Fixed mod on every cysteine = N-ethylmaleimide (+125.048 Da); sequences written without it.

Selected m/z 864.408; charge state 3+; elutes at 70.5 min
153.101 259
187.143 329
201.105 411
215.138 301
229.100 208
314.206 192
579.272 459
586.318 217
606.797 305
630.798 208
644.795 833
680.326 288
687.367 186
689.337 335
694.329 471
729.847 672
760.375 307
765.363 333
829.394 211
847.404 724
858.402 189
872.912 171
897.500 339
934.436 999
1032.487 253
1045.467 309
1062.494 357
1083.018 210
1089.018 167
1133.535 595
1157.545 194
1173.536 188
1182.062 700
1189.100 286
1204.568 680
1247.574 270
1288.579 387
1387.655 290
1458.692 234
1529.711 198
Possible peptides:
#1 PMGELFRPDNMVAAQSSAGNNWAK - 0.99
Monoisotopic mass: 2590.2057 Da
Intensity explained: 78%
Bonds covered: 13 of 23
Precursor neutral mass: 2590.202 Da
Specificity: one end was not made by the enzyme
Order not shown by the fragments: G3-E4, F6-N10, G19-K24
What each peak is: 201.105 is a2; 229.100 is b2; 579.272 is b10^2; 644.795 is b11^2; 689.337 is y6; 694.329 is b12^2; 729.847 is b13^2; 760.375 is y7; 765.363 is b14^2; 829.394 is b15^2; 847.404 is y8; 858.402 is precursor-H2O^3; 872.912 is b16^2; 934.436 is y9; 1032.487 is y19^2; 1045.467 is y10-NH3; 1062.494 is y10; 1089.018 is y20^2; 1133.535 is y11; 1157.545 is b10; 1173.536 is y22-NH3^2; 1182.062 is y22^2; 1204.568 is y12; 1247.574 is y23^2; 1288.579 is b11; 1387.655 is b12; 1458.692 is b13; 1529.711 is b14

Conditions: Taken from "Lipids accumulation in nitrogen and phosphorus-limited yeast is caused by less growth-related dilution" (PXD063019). Species in the dataset: Yarrowia lipolytica and Rhodotorula toruloides. Conditions of this sample: strain: IFO0880; material: cells; method: label-free data-dependent acquisition, Orbitrap Fusion Lumos. Protease for the digest: trypsin. MS/MS fragmentation: HCD.